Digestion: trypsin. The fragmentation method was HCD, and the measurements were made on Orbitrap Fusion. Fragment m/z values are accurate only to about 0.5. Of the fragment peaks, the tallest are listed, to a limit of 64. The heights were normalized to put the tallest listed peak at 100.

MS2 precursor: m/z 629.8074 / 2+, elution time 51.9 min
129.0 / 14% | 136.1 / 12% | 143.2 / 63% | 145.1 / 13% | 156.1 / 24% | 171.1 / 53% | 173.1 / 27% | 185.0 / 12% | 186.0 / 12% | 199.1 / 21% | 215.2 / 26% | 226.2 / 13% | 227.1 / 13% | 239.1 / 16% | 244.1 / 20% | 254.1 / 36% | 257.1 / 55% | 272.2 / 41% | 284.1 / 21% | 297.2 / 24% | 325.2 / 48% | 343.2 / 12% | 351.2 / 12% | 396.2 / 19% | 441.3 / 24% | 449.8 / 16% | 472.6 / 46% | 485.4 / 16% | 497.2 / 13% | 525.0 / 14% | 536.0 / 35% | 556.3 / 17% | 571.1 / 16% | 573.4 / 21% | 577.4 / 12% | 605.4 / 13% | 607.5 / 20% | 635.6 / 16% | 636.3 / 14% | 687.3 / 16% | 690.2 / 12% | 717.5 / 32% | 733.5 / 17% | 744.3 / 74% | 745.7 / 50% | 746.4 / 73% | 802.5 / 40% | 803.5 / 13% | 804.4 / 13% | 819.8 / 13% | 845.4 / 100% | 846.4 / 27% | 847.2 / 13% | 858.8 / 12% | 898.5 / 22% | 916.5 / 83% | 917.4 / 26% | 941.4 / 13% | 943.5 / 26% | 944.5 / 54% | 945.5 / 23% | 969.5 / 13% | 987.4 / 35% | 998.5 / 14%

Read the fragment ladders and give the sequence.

At charge 2+, a precursor m/z of 629.8074 gives a neutral mass of 1257.600 Da.

y-ion series, C-terminus onward, starting at 19.018 (water plus a proton):
y1 156.1: +137.1 = H
y2 257.1: +101.0 = T
y4 441.3: +184.2 = tentatively A + L/I, or P + S, order unknown
y5 556.3: +115.0 = D
y6 687.3: +131.0 = M
y7 744.3: +57.0 = G
y8 845.4: +101.1 = T
y9 916.5: +71.1 = A
y10 987.4: +70.9 = A
The last y ion falls 271.2 short of MH+, which corresponds to tentatively D + R, order unknown

The b ions, taken from the N-terminus, build up from a proton (1.007):
b2 171.1: +170.1 = tentatively A + V, or G + L/I, order unknown
b3 272.2: +101.1 = T
b4 343.2: +71.0 = A

Together the steps give (170.1 Da)TAATGMD(184.2 Da)TH, with each open stretch written as its mass.

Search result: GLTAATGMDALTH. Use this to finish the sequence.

- GL: calculated 170.106, observed 170.1
- AL: calculated 184.121, observed 184.2
Calculated mass 1257.602 Da; observed 1257.600 Da.

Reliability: almost certain
Assigned peaks: 143.2 = a2 | 156.1 = y1 | 171.1 = b2 | 239.1 = y2-H2O | 244.1 = a3 | 254.1 = b3-H2O | 257.1 = y2 | 272.2 = b3 | 325.2 = b4-H2O | 343.2 = b4 | 396.2 = b5-H2O | 441.3 = y4 | 497.2 = b6-H2O | 556.3 = y5 | 687.3 = y6 | 744.3 = y7 | 845.4 = y8 | 846.4 = y8 iso1 | 898.5 = y9-H2O | 916.5 = y9 | 917.4 = y9 iso1 | 969.5 = y10-H2O | 987.4 = y10